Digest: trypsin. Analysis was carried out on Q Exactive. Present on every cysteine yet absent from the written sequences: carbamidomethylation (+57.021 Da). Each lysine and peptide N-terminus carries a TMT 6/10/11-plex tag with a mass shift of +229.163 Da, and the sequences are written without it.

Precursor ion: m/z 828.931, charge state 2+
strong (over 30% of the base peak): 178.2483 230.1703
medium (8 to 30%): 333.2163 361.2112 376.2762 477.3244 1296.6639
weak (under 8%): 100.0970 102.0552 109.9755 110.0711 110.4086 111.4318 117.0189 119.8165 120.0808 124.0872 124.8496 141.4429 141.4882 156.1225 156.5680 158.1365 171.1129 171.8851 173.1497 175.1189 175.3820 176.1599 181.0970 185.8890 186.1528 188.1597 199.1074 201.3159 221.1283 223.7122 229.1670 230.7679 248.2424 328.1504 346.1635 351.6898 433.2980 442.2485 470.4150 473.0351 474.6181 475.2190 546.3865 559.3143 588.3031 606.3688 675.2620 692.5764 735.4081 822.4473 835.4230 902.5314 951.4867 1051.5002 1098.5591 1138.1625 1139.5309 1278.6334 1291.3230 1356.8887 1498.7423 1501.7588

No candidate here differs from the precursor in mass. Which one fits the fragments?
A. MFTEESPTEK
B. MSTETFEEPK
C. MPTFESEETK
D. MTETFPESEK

Best fit: C
Matches (b and y ions) = 5 for A, 3 for B, 12 for C and 3 for D.

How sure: 99%
Interpreted peaks:
- imm(E), 102.06
- imm(F), 120.08
- cleaved tag, 230.17
- a1, 333.22
- b1, 361.21
- y1, 376.28
- internal PTFE, 475.22
- y2, 477.32
- b3, 559.31
- y3, 606.37
- y4, 735.41
- y5, 822.45
- b5, 835.42
- y6, 951.49
- b7, 1051.50
- y7, 1098.56
- y9-H2O, 1278.63
- y9, 1296.66